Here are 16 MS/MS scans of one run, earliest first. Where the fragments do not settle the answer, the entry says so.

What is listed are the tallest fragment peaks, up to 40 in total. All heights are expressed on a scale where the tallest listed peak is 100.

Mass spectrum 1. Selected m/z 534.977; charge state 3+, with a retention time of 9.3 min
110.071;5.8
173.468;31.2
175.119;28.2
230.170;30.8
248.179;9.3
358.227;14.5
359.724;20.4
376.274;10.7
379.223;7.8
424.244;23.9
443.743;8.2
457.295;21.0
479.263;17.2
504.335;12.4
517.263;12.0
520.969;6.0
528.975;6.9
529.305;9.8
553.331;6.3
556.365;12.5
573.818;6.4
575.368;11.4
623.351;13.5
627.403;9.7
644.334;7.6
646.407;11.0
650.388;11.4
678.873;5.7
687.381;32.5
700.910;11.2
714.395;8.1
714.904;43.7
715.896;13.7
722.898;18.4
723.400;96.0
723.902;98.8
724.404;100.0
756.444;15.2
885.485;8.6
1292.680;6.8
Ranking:
1. [TMT6plex]-QVVAEEK[TMT6plex]E[Carbamidomethyl]R | 0.70
Ions assigned:
  175.119 y1
  359.724 y3(2+)
  424.244 y4(2+)
  573.818 y7(2+)
  623.351 y8(2+)
  358.227 b1
  457.295 b2
  556.365 b3
  627.403 b4
  756.444 b5
  885.485 b6
  714.904 b8(2+)
  528.975 precursor-18(3+)
  529.305 precursor-17(3+)
  687.381 int. AEEK[TMT6plex]
  230.170 tag ion

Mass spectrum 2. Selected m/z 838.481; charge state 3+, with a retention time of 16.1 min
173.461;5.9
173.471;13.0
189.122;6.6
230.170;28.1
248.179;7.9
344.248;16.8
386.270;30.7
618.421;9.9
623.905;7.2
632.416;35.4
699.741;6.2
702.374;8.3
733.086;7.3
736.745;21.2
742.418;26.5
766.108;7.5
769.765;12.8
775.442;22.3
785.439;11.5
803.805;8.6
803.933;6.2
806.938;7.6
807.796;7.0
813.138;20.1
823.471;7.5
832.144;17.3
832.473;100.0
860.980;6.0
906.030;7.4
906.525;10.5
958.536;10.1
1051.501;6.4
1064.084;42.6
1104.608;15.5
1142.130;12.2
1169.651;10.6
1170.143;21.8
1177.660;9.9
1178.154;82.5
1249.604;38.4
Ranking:
1. [TMT6plex]-RPNPVLK[TMT6plex]PTGYEREEVIG at M+1 | 0.90
Molecular formula: C107[13C]8H188N28[15N]2O32; Intensity explained: 51%; Source protein: Alternative oxidase (CTHT_0031430, G0S4L5); Location: 204-221
Ions assigned:
  189.122 y2
  702.374 y6
  1051.501 y9
  1249.604 y11
  803.933 y12(2+)
  958.536 y15(2+)
  1064.084 y17(2+)
  386.270 b1
  632.416 b7(2+)
  906.030 b12(2+)
  623.905 b7-17(2+)
  1104.608 b15-17(2+)
  832.144 precursor-18(3+)
  832.473 precursor-17(3+)
  230.170 tag ion
  906.525 b12(2+) 13C

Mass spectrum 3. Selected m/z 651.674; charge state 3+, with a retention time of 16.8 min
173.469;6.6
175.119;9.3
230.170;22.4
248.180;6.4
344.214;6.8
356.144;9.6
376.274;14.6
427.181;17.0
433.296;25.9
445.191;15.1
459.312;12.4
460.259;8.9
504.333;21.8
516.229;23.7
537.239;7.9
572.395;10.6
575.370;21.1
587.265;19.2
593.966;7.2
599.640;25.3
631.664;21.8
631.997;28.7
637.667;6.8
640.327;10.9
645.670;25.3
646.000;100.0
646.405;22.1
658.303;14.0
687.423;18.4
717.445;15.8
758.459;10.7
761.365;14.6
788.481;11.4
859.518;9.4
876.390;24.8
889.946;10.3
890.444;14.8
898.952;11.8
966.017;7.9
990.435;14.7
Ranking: not identified

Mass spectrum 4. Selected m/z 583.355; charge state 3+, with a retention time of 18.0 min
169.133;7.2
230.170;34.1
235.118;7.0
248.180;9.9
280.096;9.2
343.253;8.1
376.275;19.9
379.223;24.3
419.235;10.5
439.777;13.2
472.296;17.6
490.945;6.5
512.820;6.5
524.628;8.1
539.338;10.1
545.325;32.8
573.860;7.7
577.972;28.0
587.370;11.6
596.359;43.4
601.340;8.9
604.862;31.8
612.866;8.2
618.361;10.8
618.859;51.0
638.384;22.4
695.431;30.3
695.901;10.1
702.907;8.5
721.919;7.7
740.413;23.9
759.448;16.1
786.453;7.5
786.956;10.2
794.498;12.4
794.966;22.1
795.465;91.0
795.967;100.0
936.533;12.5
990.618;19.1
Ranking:
1. [TMT6plex]-IEERPVVVGYK[TMT6plex] at M+1 | 0.99
Molecular formula: C75[13C]8H137N17[15N]2O21; Intensity explained: 42%; Source protein: Thioredoxin domain-containing protein (CTHT_0024610, G0S5F4); Location: 150-160
Ions assigned:
  376.275 y1
  539.338 y2
  596.359 y3
  695.431 y4
  794.498 y5
  990.618 y7
  573.860 y8(2+)
  638.384 y9(2+)
  702.907 y10(2+)
  343.253 b1
  472.296 b2
  601.340 b3
  379.223 b4(2+)
  604.862 b9(2+)
  740.413 b4-17
  419.235 b5-17(2+)
  936.533 b6-17
  230.170 tag ion

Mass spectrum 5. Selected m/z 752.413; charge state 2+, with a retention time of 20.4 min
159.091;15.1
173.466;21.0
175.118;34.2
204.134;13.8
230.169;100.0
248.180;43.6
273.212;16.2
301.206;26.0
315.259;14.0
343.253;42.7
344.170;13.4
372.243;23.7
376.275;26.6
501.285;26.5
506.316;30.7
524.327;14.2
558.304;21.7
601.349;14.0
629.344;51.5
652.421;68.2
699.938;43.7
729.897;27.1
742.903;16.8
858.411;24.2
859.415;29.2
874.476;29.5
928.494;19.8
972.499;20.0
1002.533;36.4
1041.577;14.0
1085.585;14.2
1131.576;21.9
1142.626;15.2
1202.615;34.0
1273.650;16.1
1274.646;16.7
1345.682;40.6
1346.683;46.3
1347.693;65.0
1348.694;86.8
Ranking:
1. [TMT6plex]-AAEGAPTTLTWR at M+1 | 0.99
Molecular formula: C64[13C]4H108N17[15N]O20; Intensity explained: 43%; Source protein: Signal recognition particle subunit SRP68 (CTHT_0033730, G0S5V2); Location: 243-254
Ions assigned:
  175.118 y1
  874.476 y7
  1002.533 y9
  1131.576 y10
  1202.615 y11
  301.206 b1
  372.243 b2
  501.285 b3
  558.304 b4
  629.344 b5
  928.494 b8
  1041.577 b9
  1142.626 b10
  344.170 y2-17
  273.212 a1
  601.349 a5
  742.903 precursor-18(2+)
  159.091 W immonium
  230.169 tag ion

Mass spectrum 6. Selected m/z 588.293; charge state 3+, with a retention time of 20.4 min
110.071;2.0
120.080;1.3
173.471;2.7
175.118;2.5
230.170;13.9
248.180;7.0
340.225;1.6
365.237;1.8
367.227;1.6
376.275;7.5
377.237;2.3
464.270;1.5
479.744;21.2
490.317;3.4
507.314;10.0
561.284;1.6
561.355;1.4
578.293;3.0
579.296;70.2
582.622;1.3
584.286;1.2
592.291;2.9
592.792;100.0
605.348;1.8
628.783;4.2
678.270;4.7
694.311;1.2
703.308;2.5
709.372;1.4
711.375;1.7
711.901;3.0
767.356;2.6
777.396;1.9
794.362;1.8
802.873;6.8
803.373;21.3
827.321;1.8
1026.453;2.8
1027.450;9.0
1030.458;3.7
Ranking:
1. [TMT6plex]-FSDPEVQSDMK[TMT6plex] with a sodium ion in place of a proton (+21.982 Da) (unlocalised) | 0.90
Source protein: Heat shock protein 70-like protein (CTHT_0007430, G0RYP6); Location: 76-86
Ions assigned:
  376.275 y1
  507.314 y2
  479.744 y6(2+)
  592.792 y8(2+)
  377.237 b1
  464.270 b2
  579.296 b3
  561.284 b3-18
  582.622 precursor-17(3+)
  678.270 int. PEVQSD[Cation:Na]
  120.080 F immonium
  230.170 tag ion

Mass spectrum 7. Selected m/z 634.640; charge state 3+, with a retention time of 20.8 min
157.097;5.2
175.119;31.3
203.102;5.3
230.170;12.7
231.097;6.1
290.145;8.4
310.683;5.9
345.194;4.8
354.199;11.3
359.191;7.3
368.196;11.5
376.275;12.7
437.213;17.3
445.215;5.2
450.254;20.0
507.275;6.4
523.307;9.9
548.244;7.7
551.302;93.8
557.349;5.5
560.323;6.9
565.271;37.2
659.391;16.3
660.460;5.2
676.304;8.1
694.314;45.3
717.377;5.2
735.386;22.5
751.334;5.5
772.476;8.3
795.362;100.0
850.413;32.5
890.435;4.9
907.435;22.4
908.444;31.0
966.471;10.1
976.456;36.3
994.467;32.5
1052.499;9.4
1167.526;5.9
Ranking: not identified

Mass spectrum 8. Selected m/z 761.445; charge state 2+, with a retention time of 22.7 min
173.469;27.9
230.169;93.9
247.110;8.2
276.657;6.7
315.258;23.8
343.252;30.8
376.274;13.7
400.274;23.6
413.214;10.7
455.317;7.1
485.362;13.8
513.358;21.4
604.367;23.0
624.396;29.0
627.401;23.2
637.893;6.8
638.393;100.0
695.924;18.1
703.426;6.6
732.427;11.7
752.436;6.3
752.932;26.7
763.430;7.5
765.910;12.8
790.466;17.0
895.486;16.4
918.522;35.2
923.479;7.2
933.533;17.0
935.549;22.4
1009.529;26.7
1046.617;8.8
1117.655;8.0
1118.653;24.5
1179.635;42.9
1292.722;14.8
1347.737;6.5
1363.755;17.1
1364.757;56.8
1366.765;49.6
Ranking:
1. [TMT6plex]-IGINYQK[TMT6plex]PM | 0.99
Molecular formula: C64[13C]8H118N14[15N]2O17S; Intensity explained: 61%; Source protein: Tubulin alpha chain (CTHT_0073290, G0SHT4); Location: 354-362
Ions assigned:
  247.110 y2
  604.367 y3
  732.427 y4
  895.486 y5
  1009.529 y6
  1179.635 y8
  343.252 b1
  400.274 b2
  513.358 b3
  627.401 b4
  790.466 b5
  918.522 b6
  638.393 b7(2+)
  315.258 a1
  485.362 a3
  752.436 precursor-18(2+)
  752.932 precursor-17(2+)
  455.317 int. K[TMT6plex]P
  763.430 int. NYQK[TMT6plex]
  230.169 tag ion

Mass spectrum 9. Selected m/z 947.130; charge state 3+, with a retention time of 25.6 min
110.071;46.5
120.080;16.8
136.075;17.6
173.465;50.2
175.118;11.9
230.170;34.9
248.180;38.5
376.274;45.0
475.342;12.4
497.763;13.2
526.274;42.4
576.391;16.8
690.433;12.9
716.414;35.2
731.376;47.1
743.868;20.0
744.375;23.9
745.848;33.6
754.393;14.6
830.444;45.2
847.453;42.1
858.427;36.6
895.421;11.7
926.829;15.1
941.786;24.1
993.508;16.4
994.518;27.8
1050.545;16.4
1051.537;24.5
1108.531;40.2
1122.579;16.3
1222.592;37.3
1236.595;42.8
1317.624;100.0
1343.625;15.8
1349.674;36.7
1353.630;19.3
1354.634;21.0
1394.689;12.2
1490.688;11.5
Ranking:
1. [TMT6plex]-DGLTDVYDQIHMGN[Deamidated]C[Carbamidomethyl]AENTVK[TMT6plex] | 0.85
Molecular formula: C114[13C]8H193N29[15N]2O42S2; Intensity explained: 53%; Source protein: acetyl-CoA C-acetyltransferase (CTHT_0034340, G0S665); Location: 178-198
Ions assigned:
  376.274 y1
  475.342 y2
  576.391 y3
  690.433 y4
  1050.545 y7
  1222.592 y9
  1353.630 y10
  1490.688 y11
  745.848 y11(2+)
  731.376 b5
  830.444 b6
  993.508 b7
  1108.531 b8
  1236.595 b9
  1349.674 b10
  743.868 b11(2+)
  895.421 b14(2+)
  110.071 H immonium
  136.075 Y immonium
  230.170 tag ion
  744.375 b11(2+) 13C
  1354.634 y10 13C

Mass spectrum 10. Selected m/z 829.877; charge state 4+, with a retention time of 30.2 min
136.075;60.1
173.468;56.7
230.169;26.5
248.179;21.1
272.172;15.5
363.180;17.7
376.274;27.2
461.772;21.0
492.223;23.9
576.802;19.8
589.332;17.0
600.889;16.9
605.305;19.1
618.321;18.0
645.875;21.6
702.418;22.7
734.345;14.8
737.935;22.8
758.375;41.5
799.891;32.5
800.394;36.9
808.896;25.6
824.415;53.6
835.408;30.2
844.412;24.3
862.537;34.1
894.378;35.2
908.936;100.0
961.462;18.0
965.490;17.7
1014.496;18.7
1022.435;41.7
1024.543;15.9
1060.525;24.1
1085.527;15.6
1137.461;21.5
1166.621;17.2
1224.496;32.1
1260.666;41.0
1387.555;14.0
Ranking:
1. [TMT6plex]-TAWEHGIQTFDTAEIYSN[Deamidated]GAC[Carbamidomethyl]EIEMGR | 0.90
Molecular formula: C140[13C]4H215N36[15N]O49S2; Intensity explained: 57%; Source protein: NADP-dependent oxidoreductase domain-containing protein (CTHT_0073980, G0SI00); Location: 54-80
Ions assigned:
  363.180 y3
  492.223 y4
  605.305 y5
  734.345 y6
  894.378 y7
  1022.435 y9
  1137.461 y10
  1224.496 y11
  1387.555 y12
  1024.543 b7
  576.802 b8(2+)
  758.375 b11(2+)
  808.896 b12(2+)
  844.412 b13(2+)
  908.936 b14(2+)
  618.321 b9-18(2+)
  799.891 b12-18(2+)
  835.408 b13-18(2+)
  136.075 Y immonium
  230.169 tag ion
  800.394 b12-18(2+) 13C

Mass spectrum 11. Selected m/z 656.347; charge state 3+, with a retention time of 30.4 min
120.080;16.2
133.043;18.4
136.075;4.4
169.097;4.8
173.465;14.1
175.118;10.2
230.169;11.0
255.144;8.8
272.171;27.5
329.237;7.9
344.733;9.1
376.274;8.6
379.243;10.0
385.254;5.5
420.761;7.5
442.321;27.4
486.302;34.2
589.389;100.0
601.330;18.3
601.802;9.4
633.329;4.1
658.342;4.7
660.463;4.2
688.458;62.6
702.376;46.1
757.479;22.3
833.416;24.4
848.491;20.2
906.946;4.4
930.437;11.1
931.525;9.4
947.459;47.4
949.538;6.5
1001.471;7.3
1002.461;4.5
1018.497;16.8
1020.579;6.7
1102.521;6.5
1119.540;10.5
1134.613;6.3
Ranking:
1. [TMT6plex]-VLFVC[Carbamidomethyl]TANMTDTIPR | 0.99
Molecular formula: C83[13C]4H144N21[15N]O25S2; Intensity explained: 84%; Source protein: Lon protease homolog, mitochondrial (PIM1, G0S8D7); Location: 716-730
Ions assigned:
  175.118 y1
  272.171 y2
  385.254 y3
  486.302 y4
  601.330 y5
  702.376 y6
  833.416 y7
  947.459 y8
  1018.497 y9
  1119.540 y10
  329.237 b1
  442.321 b2
  589.389 b3
  688.458 b4
  848.491 b5
  949.538 b6
  1020.579 b7
  1134.613 b8
  255.144 y2-17
  930.437 y8-17
  1001.471 y9-17
  1102.521 y10-17
  931.525 b6-18
  660.463 a4
  120.080 F immonium
  133.043 C(cam) immonium
  230.169 tag ion

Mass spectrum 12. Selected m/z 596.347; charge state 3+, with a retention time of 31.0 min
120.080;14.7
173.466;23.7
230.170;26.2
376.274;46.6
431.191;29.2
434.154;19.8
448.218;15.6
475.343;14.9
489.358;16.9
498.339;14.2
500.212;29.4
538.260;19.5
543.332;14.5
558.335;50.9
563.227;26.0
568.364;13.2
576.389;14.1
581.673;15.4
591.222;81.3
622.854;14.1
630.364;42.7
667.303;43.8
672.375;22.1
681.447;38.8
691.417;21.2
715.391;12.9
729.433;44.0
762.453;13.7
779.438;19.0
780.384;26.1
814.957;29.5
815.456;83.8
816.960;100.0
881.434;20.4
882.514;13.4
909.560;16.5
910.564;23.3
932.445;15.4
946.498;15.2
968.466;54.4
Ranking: none found

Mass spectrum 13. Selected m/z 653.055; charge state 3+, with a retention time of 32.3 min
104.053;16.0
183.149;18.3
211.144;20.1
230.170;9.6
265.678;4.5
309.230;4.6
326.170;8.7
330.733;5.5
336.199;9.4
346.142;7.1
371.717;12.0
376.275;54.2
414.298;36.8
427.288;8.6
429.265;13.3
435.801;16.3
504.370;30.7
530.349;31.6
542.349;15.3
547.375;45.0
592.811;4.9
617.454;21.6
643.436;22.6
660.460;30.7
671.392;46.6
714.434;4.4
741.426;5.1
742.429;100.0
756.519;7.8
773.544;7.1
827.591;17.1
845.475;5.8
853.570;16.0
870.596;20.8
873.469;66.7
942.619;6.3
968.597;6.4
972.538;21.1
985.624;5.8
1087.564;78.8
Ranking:
1. [TMT6plex]-LQAELPEMRAVLK[TMT6plex] at M+1 | 0.40
Ions assigned:
  376.275 y1
  542.349 b3
  671.392 b4
  104.053 M immonium
  230.170 tag ion

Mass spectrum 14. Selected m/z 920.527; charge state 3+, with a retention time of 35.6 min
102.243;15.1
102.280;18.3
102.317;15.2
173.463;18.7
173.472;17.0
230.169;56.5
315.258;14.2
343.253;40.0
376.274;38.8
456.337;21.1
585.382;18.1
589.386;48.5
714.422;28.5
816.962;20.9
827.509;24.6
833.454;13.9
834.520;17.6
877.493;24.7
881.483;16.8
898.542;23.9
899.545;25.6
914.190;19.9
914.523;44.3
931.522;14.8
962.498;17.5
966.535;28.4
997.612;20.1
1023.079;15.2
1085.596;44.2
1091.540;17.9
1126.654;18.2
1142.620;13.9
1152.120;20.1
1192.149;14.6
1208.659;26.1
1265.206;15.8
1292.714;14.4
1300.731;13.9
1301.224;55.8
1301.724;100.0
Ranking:
1. [TMT6plex]-LLEEIAVELAK[TMT6plex]EEEDNVK[TMT6plex] at M+1 | 0.99
Molecular formula: C114[13C]12H211N24[15N]3O40; Intensity explained: 69%; Source protein: Probable kinetochore protein NUF2 (CTHT_0036970, G0S7N6); Location: 321-338
Ions assigned:
  376.274 y1
  589.386 y3
  833.454 y5
  962.498 y6
  1091.540 y7
  816.962 y10(2+)
  881.483 y11(2+)
  966.535 y13(2+)
  1023.079 y14(2+)
  1152.120 y16(2+)
  1208.659 y17(2+)
  343.253 b1
  456.337 b2
  585.382 b3
  714.422 b4
  827.509 b5
  898.542 b6
  997.612 b7
  1126.654 b8
  834.520 b11(2+)
  1085.596 b15(2+)
  1142.620 b16(2+)
  1192.149 b17(2+)
  315.258 a1
  914.190 precursor-18(3+)
  914.523 precursor-17(3+)
  230.169 tag ion
  899.545 b6 13C

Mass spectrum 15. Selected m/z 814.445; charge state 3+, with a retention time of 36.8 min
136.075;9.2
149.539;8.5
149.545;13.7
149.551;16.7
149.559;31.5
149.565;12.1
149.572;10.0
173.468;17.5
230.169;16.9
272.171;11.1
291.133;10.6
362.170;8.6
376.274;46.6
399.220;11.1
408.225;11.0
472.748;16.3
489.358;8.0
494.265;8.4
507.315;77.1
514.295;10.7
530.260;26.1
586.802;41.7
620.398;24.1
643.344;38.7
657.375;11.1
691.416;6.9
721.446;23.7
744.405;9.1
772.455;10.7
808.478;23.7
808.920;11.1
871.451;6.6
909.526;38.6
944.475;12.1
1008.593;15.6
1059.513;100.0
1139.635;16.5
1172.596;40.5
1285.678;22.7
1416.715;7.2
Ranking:
1. [TMT6plex]-ELANSAEDIIM[Oxidation]VTSTIMK[TMT6plex] at M+1 | 0.90
Molecular formula: C99[13C]8H184N22[15N]2O35S2; Intensity explained: 53%; Source protein: Coatomer subunit gamma (CTHT_0012100, G0S125); Location: 89-106
Ions assigned:
  376.274 y1
  507.315 y2
  620.398 y3
  721.446 y4
  808.478 y5
  909.526 y6
  1008.593 y7
  657.375 b4
  744.405 b5
  1059.513 b8
  1172.596 b9
  1285.678 b10
  230.169 tag ion

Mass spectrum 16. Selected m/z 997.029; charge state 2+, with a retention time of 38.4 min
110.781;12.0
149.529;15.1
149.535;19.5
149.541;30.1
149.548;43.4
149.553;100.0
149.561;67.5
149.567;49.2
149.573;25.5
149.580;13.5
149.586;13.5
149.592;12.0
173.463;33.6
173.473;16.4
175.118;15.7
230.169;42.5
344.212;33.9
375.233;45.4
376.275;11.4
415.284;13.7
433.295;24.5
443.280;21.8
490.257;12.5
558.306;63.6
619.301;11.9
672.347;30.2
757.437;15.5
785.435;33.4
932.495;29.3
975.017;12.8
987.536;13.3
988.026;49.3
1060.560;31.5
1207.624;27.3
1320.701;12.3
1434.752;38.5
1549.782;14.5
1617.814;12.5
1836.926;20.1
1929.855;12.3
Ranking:
1. [TMT6plex]-NVDNIFQTIVEDLSR at M+1 | 0.99
Molecular formula: C84[13C]4H143N22[15N]O29; Intensity explained: 46%; Source protein: SEC7 domain-containing protein (CTHT_0032010, G0S4X5); Location: 472-486
Ions assigned:
  175.118 y1
  375.233 y3
  490.257 y4
  619.301 y5
  1207.624 y10
  1320.701 y11
  1434.752 y12
  1549.782 y13
  344.212 b1
  443.280 b2
  558.306 b3
  672.347 b4
  785.435 b5
  932.495 b6
  1060.560 b7
  1617.814 b12
  415.284 a2
  757.437 a5
  230.169 tag ion

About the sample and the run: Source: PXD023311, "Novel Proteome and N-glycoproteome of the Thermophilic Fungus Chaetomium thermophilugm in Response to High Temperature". Sample species: Thermochaetoides thermophila. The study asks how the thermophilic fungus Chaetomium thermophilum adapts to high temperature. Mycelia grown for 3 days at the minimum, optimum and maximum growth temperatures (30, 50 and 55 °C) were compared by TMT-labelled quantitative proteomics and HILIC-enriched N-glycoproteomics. Sample details: strain: CGMCC 3.17990; material: mycelium; medium: CCM medium; time: 3 days growth; temperature: 30, 50 and 55 °C mixed in one TMT set; fraction: 7. The protease here was trypsin. Spectra from Q Exactive Plus, fragmentation method HCD.